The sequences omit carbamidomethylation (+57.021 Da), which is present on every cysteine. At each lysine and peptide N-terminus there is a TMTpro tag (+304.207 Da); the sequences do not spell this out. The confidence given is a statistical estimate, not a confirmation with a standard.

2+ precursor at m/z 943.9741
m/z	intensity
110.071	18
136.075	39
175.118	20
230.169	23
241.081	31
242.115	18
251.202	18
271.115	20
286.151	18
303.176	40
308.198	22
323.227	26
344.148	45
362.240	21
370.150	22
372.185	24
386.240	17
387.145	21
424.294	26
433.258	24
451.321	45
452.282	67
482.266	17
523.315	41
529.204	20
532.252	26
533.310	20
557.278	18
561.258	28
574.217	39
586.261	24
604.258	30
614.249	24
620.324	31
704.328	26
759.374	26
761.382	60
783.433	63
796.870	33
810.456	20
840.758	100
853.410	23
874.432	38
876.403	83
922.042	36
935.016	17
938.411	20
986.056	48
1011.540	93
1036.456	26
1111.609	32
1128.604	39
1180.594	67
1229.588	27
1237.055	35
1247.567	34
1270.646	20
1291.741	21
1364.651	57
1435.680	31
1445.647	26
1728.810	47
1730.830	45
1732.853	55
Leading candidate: FAPYIDDLSEEQR
Confidence in the match: 0.99
Mods: only the fixed ones; Chemical formula: C78[13C]7H128N18[15N]2O28; Cleavages seen: 8 of 12; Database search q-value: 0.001; Source protein: Reticulon-1 (RTN1, Q16799); Species: Homo sapiens; Specificity: one end was not made by the enzyme; Stretches of unproven order: P3-Y4, I5-D6, L8-S9
Fragment ions:
m/z 1011.540: b6
m/z 876.403: y7
m/z 452.282: b1
m/z 783.433: b4
m/z 761.382: y6
m/z 1364.651: y11
m/z 523.315: b2
m/z 303.176: y2
m/z 136.075: immonium Y
m/z 1435.680: y12
m/z 604.258: int(PYIDD)
m/z 561.258: y4
m/z 424.294: a1
m/z 372.185: y6-H2O²⁺
m/z 175.118: y1
m/z 286.151: y2-NH3

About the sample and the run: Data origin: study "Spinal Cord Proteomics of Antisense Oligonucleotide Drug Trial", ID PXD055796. The specimen is from Homo sapiens. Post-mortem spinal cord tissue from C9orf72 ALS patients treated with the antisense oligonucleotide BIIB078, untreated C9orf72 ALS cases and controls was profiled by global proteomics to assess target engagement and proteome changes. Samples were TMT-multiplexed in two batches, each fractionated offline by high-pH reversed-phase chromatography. Recorded for this sample: run type: fraction series; material: spinal cord tissue; extract: high-pH reversed-phase peptide fraction; fraction: 58. The enzyme used for digestion was trypsin. Instrument and fragmentation method: Orbitrap Astral, HCD.